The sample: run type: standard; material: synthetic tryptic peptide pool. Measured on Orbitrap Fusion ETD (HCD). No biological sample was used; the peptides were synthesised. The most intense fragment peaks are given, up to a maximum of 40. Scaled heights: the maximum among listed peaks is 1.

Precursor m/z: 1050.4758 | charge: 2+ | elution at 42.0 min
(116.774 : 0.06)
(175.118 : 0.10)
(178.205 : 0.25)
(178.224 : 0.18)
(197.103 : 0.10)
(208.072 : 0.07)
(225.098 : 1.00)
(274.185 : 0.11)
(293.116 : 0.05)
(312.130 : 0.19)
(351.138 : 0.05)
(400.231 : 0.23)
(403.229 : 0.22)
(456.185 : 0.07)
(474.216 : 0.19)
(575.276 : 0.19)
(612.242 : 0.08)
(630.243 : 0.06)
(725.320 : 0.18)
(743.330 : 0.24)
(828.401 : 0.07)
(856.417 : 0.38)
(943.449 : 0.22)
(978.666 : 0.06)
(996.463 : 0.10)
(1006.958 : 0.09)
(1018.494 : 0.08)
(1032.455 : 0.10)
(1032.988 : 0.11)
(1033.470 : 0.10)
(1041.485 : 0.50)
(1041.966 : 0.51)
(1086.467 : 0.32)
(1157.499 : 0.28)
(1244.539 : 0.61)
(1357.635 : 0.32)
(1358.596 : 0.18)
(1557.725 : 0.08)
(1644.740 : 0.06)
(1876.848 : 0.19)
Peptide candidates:
* HSGSSSSLLSAGC(+57.02)FFGDEVR (confident, 99%)
PTMs: carbamidomethylation on C13
Molecular formula: C88H134N26O32S
Calculated mass: 2098.9378 Da
Matched intensity: 72%
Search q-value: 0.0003
Cleavage: one end was not made by the enzyme
Annotation: 225.098 (b2); 1244.539 (y11); 1041.966 (parent-NH3^2); 1041.485 (parent-H2O^2); 856.417 (b9); 1086.467 (y9); 1357.635 (y12); 1157.499 (y10); 743.330 (b8); 403.229 (y3); 943.449 (b10); 575.276 (y5); 725.320 (b8-H2O); 274.185 (y2); 175.118 (y1); 197.103 (a2); 996.463 (b11-H2O); 1557.725 (y14); 612.242 (b7-H2O); 456.185 (b5); 1644.740 (y15); 630.243 (b7); 351.138 (b4-H2O)